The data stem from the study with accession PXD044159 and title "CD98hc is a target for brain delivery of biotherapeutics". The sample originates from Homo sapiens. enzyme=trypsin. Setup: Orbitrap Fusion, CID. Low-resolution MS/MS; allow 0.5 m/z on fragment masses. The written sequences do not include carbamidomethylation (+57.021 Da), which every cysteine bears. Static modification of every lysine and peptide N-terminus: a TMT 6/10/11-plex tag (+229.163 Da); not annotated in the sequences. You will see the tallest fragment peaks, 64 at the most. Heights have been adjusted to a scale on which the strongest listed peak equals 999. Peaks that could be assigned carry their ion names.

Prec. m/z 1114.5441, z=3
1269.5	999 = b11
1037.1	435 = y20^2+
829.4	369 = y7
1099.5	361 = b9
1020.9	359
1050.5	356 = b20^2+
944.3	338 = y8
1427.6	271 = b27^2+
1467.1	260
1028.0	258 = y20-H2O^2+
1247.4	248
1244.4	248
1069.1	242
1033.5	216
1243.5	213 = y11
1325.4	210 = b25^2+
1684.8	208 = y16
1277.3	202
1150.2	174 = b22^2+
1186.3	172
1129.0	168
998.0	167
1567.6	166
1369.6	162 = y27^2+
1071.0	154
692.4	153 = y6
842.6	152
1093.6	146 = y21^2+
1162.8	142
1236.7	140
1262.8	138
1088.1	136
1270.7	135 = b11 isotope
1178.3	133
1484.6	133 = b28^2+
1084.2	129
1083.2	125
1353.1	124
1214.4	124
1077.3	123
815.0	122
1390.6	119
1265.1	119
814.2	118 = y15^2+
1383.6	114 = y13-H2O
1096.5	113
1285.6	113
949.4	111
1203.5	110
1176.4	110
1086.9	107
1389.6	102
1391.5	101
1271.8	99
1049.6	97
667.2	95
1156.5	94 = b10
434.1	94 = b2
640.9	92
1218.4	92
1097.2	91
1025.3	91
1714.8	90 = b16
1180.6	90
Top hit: GFP[+15.9949]GP[+15.9949]P[+15.9949]GPDGLP[+15.9949]GSMGP[+15.9949]P[+15.9949]GTP[+15.9949]SVDHGFLVTR
Est. probability: 25%
Competing matches: GFP[+15.9949]GPP[+15.9949]GP[+15.9949]DGLP[+15.9949]GSMGP[+15.9949]P[+15.9949]GTP[+15.9949]SVDHGFLVTR (prob. 10%)
The fragments leave the site open.
Precursor neutral mass: 3340.610 Da